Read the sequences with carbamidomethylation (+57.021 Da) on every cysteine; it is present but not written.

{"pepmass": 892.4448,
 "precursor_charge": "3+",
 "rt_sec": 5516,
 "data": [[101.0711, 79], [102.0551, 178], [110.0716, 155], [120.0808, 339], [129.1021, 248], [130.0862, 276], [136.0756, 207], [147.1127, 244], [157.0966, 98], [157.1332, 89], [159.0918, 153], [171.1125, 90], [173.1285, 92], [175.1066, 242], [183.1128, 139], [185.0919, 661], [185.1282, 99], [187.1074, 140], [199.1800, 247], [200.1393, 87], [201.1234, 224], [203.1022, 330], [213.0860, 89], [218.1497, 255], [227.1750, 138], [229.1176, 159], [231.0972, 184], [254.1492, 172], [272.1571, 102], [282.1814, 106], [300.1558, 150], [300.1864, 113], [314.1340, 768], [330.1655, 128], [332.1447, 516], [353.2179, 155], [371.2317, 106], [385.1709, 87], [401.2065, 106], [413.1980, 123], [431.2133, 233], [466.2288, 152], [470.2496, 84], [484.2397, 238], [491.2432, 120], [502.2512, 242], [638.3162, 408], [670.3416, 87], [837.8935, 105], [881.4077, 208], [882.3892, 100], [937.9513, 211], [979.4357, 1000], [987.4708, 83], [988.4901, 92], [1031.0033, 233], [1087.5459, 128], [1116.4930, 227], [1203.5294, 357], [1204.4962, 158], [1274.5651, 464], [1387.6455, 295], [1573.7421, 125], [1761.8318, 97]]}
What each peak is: 102.0551 [Imm-E]; 110.0716 [Imm-H]; 120.0808 [Imm-F]; 129.1021 [y1-H2O]; 130.0862 [y1-NH3]; 147.1127 [y1]; 157.1332 [int. AI-CO]; 159.0918 [Imm-W]; 171.1125 [int. VA]; 175.1066 [a2]; 185.0919 [b2-H2O]; 185.1282 [int. AI]; 187.1074 [int. SV]; 200.1393 [y2-H2O]; 201.1234 [y2-NH3]; 203.1022 [b2]; 213.0860 [int. TE-H2O]; 218.1497 [y2]; 229.1176 [int. EV]; 231.0972 [int. TE]; 300.1558 [int. EVA]; 314.1340 [b3-H2O]; 330.1655 [y3-NH3]; 332.1447 [b3]; 371.2317 [int. VAIS]; 401.2065 [int. TEVA]; 413.1980 [b4-H2O]; 431.2133 [b4]; 484.2397 [b5-H2O]; 491.2432 [y5]; 502.2512 [b5]; 638.3162 [y6]; 837.8935 [y15 2+]; 881.4077 [y16 2+]; 882.3892 [y8]; 937.9513 [y17 2+]; 979.4357 [y9]; 987.4708 [y18 2+]; 1031.0033 [y19 2+]; 1087.5459 [y20 2+]; 1116.4930 [y10]; 1203.5294 [y11]; 1274.5651 [y12]; 1387.6455 [y13]; 1573.7421 [y14]; 1761.8318 [y16]
Leading candidate: TTEVAISVLSTWLASHPEDFGSEAK
Confidence: secure
Other contenders: n/a
Calculated mass: 2674.3126 Da | Error: -0.0 ppm | Explained intensity: 83% | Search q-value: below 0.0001 | Protein: Ral guanine nucleotide dissociation stimulator-like 2 (RGL2, O15211) | Taxon: Homo sapiens | Observed mass: 2674.313 Da | Order taken from the database: E18-D19, G21-E23

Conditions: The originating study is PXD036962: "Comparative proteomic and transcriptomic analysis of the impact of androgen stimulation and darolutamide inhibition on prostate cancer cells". Sample source (organism): Homo sapiens. Conditions of this sample: strain: VCaP; material: prostate cancer cell line. Protein cleavage by trypsin. For these measurements the instrument was Q Exactive Plus and fragmentation was done by HCD.